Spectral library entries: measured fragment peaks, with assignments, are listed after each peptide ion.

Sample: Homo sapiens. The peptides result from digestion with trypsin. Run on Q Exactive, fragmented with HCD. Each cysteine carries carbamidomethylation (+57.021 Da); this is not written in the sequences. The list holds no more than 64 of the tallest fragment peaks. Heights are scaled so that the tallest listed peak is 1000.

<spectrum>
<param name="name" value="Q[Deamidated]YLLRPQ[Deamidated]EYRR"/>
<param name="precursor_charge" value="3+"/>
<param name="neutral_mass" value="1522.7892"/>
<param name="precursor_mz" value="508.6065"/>
<masses>129.103 130.065 133.043 136.076 143.118 156.077 157.061 157.109 158.093 159.092 173.128 175.119 187.108 199.181 201.123 202.086 226.083 226.118 246.127 247.108 247.646 249.160 253.166 265.119 270.124 274.651 275.102 293.113 312.167 338.183 357.189 399.210 411.238 425.214 465.590 467.242 474.580 486.274 494.752 502.601 529.792 538.301 551.294 559.808 563.805 586.333 595.333 599.329 603.328 606.302 607.357 607.837 616.351 675.347 684.354 689.369 697.882 703.351 747.402 824.441 832.399 901.480 1012.512 1030.525</masses>
<heights>144 88 45 455 45 48 49 42 54 62 52 585 57 50 56 47 69 68 49 273 534 55 64 446 136 62 49 101 131 72 45 46 58 213 224 93 68 43 125 1000 62 82 300 174 44 105 55 72 67 70 61 303 356 68 60 87 112 46 50 46 50 56 55 56</heights>
<assignment>"" "" "" "immonium Y" "" "" "" "y1-H2O" "y1-NH3" "" "" "y1" "" "" "" "" "" "" "" "" "y3++" "" "" "a2" "" "" "b2-H2O" "b2" "y4++" "" "" "" "y9+++" "y6++" "y10+++" "" "" "" "y7-NH3++" "prec-H2O+++" "" "" "y8-NH3++" "y8++" "" "" "" "" "" "y4-NH3" "" "y9-NH3++" "y9++" "b10++" "" "y10-NH3++" "y10++" "" "" "" "y6-NH3" "b7" "b8-H2O" "b8"</assignment>
</spectrum>
P(correct): 0.99

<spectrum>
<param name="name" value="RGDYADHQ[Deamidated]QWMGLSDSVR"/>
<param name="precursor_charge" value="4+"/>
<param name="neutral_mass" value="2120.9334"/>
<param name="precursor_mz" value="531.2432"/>
<masses>129.103 130.065 133.043 136.076 143.118 155.081 157.061 158.091 159.092 173.129 175.119 185.056 187.108 203.122 225.102 270.124 274.187 329.157 360.699 361.220 375.236 379.702 388.706 408.175 410.848 424.736 432.852 435.199 453.235 458.695 462.241 472.206 472.698 476.248 481.209 482.734 484.768 504.220 519.754 522.277 522.724 527.719 536.726 538.298 540.237 555.272 563.279 565.229 607.768 615.766 619.245 629.766 633.284 639.348 676.363 678.282 682.821 715.393 723.797 733.385 776.405 815.342 944.384 1072.443</masses>
<heights>132 295 75 260 130 65 72 70 457 87 474 88 81 108 95 117 69 149 148 480 86 72 121 177 136 90 74 237 67 66 83 63 366 320 161 95 100 159 78 83 140 69 1000 101 84 79 857 101 110 232 107 280 104 258 121 278 86 66 309 477 145 93 107 68</heights>
<assignment>"" "" "" "immonium Y" "" "" "" "y1-NH3" "immonium W" "" "y1" "" "internal SV" "" "" "" "y2" "b3" "" "y3" "" "" "" "b7++" "" "" "" "" "" "" "" "" "b8++" "y4" "" "" "" "" "" "" "" "b9-H2O++" "b9++" "" "" "" "y5" "" "" "" "" "b10++" "" "" "y6" "b6" "" "" "b12++" "y7" "" "b7" "b8" "b9"</assignment>
</spectrum>
P(correct): 0.85
Alternative assignments: RGDYADHQQ[Deamidated]WMGLSDSVR 0.15

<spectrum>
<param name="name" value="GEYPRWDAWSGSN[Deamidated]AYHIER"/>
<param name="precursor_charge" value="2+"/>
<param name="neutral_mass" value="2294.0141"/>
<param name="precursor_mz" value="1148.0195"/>
<masses>127.548 127.558 127.614 127.670 136.076 157.108 158.092 167.516 175.119 187.071 212.139 223.155 237.134 251.151 304.161 372.167 417.243 537.279 538.236 554.303 603.289 717.368 718.335 761.372 788.405 832.417 886.399 904.395 925.908 939.902 964.940 973.453 975.419 996.441 1030.464 1046.475 1047.484 1054.980 1060.964 1118.001 1130.504 1133.517 1134.518 1139.007 1139.508 1161.516 1320.613 1321.592 1374.614 1391.636 1409.610 1410.609 1435.626 1489.616 1506.664 1507.631 1508.024 1578.656 1692.739 1713.745 1741.728 2092.934 2120.912 2138.911</masses>
<heights>46 313 310 144 287 39 34 34 605 60 87 65 188 110 119 39 82 99 124 122 176 32 36 64 1000 37 63 793 37 157 94 176 58 72 35 98 139 528 81 81 107 62 227 199 401 39 170 99 37 613 34 35 71 75 92 811 32 73 173 130 217 78 165 61</heights>
<assignment>"" "" "" "" "immonium Y" "y1-H2O" "y1-NH3" "" "y1" "b2" "" "internal HI-CO" "" "internal HI" "y2" "internal AYH" "y3" "y4-NH3" "" "y4" "b5" "y5" "" "" "y6" "" "" "b7" "" "b16++" "y16-NH3++" "y16++" "" "b17++" "y9-NH3" "y17-NH3++" "y9" "y17++" "b18++" "" "" "a9" "y10" "prec-H2O++" "prec-NH3++" "b9" "y11" "" "y12-NH3" "y12" "" "" "" "b13-H2O" "y13" "b13" "" "b14" "y14" "" "b15" "" "b18" ""</assignment>
</spectrum>
P(correct): 0.99

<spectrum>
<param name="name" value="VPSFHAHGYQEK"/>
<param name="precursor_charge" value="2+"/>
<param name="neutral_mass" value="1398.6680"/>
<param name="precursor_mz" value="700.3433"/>
<masses>129.102 130.086 136.076 143.118 147.113 156.077 159.077 167.081 169.134 175.119 185.092 197.129 199.109 209.104 219.135 227.102 240.097 240.134 242.153 258.146 266.152 276.155 284.161 314.151 326.172 387.192 404.215 431.231 441.225 469.221 469.278 485.232 513.239 513.732 540.262 541.249 558.765 563.765 567.278 577.757 593.279 602.283 624.298 627.295 641.809 642.299 650.807 650.907 656.412 677.321 691.343 691.836 761.357 832.396 897.407 928.419 955.454 969.458 996.481 997.468 1116.532 1154.503 1203.544 1300.620</masses>
<heights>470 148 104 47 192 59 175 60 210 151 140 174 50 55 45 206 62 60 45 147 103 194 111 65 47 55 46 46 102 59 151 192 144 48 52 115 194 50 55 159 46 160 314 110 153 102 1000 45 65 64 60 47 379 407 111 46 136 337 114 57 116 82 219 57</heights>
<assignment>"y1-H2O" "y1-NH3" "immonium Y" "" "y1" "" "" "internal PS-H2O" "a2" "" "internal PS" "b2" "" "internal HA" "" "" "" "" "" "y2-H2O" "b3-H2O" "y2" "b3" "" "" "y3-NH3" "y3" "b4" "" "internal PSFH" "" "y8++" "" "" "" "" "y9++" "" "y4" "" "y10-H2O++" "y10++" "y5" "b11++" "y11-H2O++" "y11-NH3++" "y11++" "" "" "internal PSFHAH" "prec-H2O++" "prec-NH3++" "y6" "y7" "" "" "" "y8" "b9" "" "y9" "" "y10" "y11"</assignment>
</spectrum>
P(correct): 0.99